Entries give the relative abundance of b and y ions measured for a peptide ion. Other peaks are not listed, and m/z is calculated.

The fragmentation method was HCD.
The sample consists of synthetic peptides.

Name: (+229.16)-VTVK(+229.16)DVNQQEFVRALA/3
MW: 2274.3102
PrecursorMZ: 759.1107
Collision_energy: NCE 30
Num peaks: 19
203.139 40 y2
329.239 310 b1
430.277 150 y4
443.810 100 b4²⁺
501.323 999 b5²⁺
529.346 80 y5
550.858 260 b6²⁺
607.879 220 b7²⁺
671.908 280 b8²⁺
676.414 170 y6
735.938 180 b9²⁺
800.459 280 b10²⁺
805.457 100 y7
873.993 120 b11²⁺
923.527 100 b12²⁺
933.515 90 y8
974.047 180 y15²⁺
1175.617 110 y10
1274.685 200 y11

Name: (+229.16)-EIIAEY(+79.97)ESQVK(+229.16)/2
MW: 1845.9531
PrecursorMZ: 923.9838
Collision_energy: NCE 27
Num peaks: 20
359.213 609 b1
376.276 989 y1
472.297 829 b2
475.344 320 y2
585.381 999 b3
603.403 110 y3
656.418 340 b4
690.435 240 y4
785.461 270 b5
819.477 110 y5
1028.490 90 b6
1062.507 190 y6
1157.533 120 b7
1191.550 110 y7
1244.565 30 b8
1262.587 500 y8
1372.624 90 b9
1375.671 240 y9
1471.692 220 b10
1488.755 130 y10

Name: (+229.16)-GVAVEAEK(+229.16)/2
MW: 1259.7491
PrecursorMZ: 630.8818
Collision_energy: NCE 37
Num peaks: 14
287.192 599 b1
376.276 849 y1
386.260 899 b2
457.297 999 b3
505.318 350 y2
556.366 709 b4
576.355 759 y3
685.408 849 b5
705.398 709 y4
756.445 370 b6
804.466 420 y5
875.504 669 y6
885.488 410 b7
974.572 160 y7

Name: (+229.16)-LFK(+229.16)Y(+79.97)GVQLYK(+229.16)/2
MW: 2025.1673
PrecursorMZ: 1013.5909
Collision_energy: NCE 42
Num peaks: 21
343.254 799 b1
376.276 999 y1
490.323 360 b2
539.339 559 y2
574.320 50 b5²⁺
623.854 60 b6²⁺
652.423 280 y3
687.883 120 b7²⁺
744.425 20 b8²⁺
768.933 10 y8²⁺
780.482 190 y4
842.467 30 y9²⁺
847.581 330 b3
879.550 50 y5
936.572 140 y6
1090.610 80 b4
1147.632 70 b5
1179.601 30 y7
1246.700 60 b6
1374.759 80 b7
1487.843 20 b8

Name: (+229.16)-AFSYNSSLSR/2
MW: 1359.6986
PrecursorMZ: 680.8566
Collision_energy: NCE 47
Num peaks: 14
175.119 999 y1
262.151 150 y2
301.207 739 b1
375.235 60 y3
448.276 430 b2
462.267 70 y4
535.308 719 b3
549.299 180 y5
663.342 50 y6
698.371 270 b4
812.414 230 b5
899.446 70 b6
913.437 50 y8
1060.506 50 y9

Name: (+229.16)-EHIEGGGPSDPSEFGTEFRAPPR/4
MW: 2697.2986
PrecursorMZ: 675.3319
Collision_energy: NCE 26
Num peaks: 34
248.639 30 b2²⁺
305.182 30 b3²⁺
359.213 20 b1
369.224 10 y3
369.703 110 b4²⁺
372.219 20 y6²⁺
398.214 30 b5²⁺
426.724 50 b6²⁺
455.235 100 b7²⁺
496.272 260 b2
497.584 50 y13³⁺
503.761 20 b8²⁺
515.775 10 y9²⁺
547.277 20 b9²⁺
589.309 60 y10²⁺
597.288 100 y16³⁺
604.791 140 b10²⁺
609.356 80 b3
616.295 20 y17³⁺
653.831 40 y11²⁺
697.347 100 y12²⁺
738.398 70 b4
745.873 999 y13²⁺
795.420 30 b5
803.386 110 y14²⁺
846.902 120 y15²⁺
852.441 60 b6
895.429 120 y16²⁺
909.463 120 b7
923.940 50 y17²⁺
952.450 60 y18²⁺
980.961 210 y19²⁺
1045.482 80 y20²⁺
1208.574 30 b10